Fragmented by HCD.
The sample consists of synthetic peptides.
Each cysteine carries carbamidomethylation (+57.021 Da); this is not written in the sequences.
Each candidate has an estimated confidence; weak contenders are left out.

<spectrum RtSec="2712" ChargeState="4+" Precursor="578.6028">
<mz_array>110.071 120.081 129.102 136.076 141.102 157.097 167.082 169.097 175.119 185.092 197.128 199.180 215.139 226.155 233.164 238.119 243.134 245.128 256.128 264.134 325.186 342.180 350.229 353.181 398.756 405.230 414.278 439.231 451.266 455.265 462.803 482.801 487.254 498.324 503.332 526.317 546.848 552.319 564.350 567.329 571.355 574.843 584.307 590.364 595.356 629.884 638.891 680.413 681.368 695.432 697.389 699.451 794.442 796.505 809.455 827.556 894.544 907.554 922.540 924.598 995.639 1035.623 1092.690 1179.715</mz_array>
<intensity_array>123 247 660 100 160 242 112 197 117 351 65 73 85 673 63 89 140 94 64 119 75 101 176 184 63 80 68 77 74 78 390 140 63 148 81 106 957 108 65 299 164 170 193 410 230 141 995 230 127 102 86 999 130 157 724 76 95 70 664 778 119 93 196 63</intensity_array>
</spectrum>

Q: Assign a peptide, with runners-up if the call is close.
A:
  KPPPFLELLPSPAPKPVTVRK 99%

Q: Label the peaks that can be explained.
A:
120.081  imm. F
129.102  y1-H2O
141.102  int(PA-CO)
157.097  int(PS-CO)
167.082  int(PS-H2O)
169.097  int(PA)
185.092  int(PS)
197.128  int(PV)
215.139  int(LE-CO)
226.155  b2
238.119  int(SPA-H2O)
243.134  int(LE)
245.128  int(PF)
256.128  int(SPA)
342.180  int(PPF)
350.229  y6 2+
353.181  int(PSPA)
405.230  b7 2+
414.278  y7 2+
439.231  int(PPPF)
455.265  int(PPFL)
462.803  y8 2+
487.254  int(PFLE)
498.324  y9 2+
503.332  y4
546.848  y10 2+
552.319  int(PPPFL)
567.329  b5
584.307  int(PPFLE)
590.364  y11 2+
629.884  y12-H2O 2+
638.891  y12 2+
680.413  b6
695.432  y13 2+
697.389  int(PPFLEL)
699.451  y6
809.455  b7
894.544  a8
922.540  b8
924.598  y8
995.639  y9
1035.623  b9
1092.690  y10
1179.715  y11

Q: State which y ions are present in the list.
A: y4, y6, y7, y8, y9, y10, y11, y12 and y13.

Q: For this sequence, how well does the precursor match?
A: That is an error of -0.3 ppm, since the calculated m/z is 578.6030.